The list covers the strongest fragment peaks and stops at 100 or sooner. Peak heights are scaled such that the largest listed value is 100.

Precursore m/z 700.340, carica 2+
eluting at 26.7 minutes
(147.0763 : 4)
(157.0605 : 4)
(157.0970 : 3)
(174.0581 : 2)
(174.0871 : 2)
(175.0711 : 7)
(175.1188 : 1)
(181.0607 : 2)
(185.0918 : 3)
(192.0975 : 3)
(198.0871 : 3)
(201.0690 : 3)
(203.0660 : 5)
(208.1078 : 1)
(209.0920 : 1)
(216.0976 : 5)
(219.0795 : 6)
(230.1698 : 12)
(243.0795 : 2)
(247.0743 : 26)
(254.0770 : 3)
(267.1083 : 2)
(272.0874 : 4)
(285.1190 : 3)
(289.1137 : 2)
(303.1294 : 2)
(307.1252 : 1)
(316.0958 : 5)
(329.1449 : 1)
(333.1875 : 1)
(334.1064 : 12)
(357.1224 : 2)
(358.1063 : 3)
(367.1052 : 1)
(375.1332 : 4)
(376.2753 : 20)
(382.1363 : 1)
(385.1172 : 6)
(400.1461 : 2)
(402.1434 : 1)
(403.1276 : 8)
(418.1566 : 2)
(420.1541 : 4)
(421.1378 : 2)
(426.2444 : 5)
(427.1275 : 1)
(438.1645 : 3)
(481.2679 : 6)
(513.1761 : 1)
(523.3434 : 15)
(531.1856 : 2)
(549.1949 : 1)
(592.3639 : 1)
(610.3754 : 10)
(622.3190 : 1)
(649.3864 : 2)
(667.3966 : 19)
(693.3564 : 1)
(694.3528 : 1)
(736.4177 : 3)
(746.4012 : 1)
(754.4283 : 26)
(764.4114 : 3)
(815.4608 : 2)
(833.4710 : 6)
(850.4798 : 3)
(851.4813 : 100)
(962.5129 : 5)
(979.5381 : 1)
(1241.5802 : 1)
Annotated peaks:
y1+ +K[+229.1629]	376.2753
y2+ +F	523.3434
y3+ +S	610.3754
y4+ +G	667.3966
y5+ +S	754.4283
y6+ +P	851.4813
y6++	426.2444
y7+ +Q	979.5381
b2+ +MD	247.0743
b3+ +S	334.1064
b4+ +S	421.1378
b5+ +Q	549.1949
y3-H2O+	592.3639
y4-H2O+	649.3864
y5-H2O+	736.4177
y6-H2O+	833.4710
y7-NH3+	962.5129
y7-H2O++	481.2679
b3-H2O+	316.0958
b4-H2O+	403.1276
b5-H2O+	531.1856
a2+	219.0795
internal SS-CO	147.0763
internal SS-H2O	157.0605
internal PS-CO	157.0970
internal SS	175.0711
internal PS	185.0918
internal SQ-H2O	198.0871
internal DS	203.0660
internal SQ	216.0976
internal SSQ-H2O	285.1190
internal SSQ	303.1294
internal PSGS	329.1449
internal DSSQ	418.1566
tag ion	230.1698
Suggested sequence: MDSSQPSGSFK[+229.1629] [confident]
Elemental formula: C56[13C]4H95N14[15N]O21S | Calculated monoisotopic mass: 1398.6652 Da | Matched intensity: 82% | Bond coverage: 9 of 10 | Species: Mus musculus

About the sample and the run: The sample was obtained from Mus musculus. Tissue-resolved proteome and N-glycoproteome atlas of adult male and female C57BL/6N mice across many tissues. Each tissue was analysed as a TMT 11-plex set of five males and five females plus a pooled reference. The sample: strain: C57BL/6N; sex: male and female mixed in TMT set. The peptides come from proteins digested with trypsin. Spectra were acquired by HCD fragmentation; the instrument was Orbitrap Exploris 240.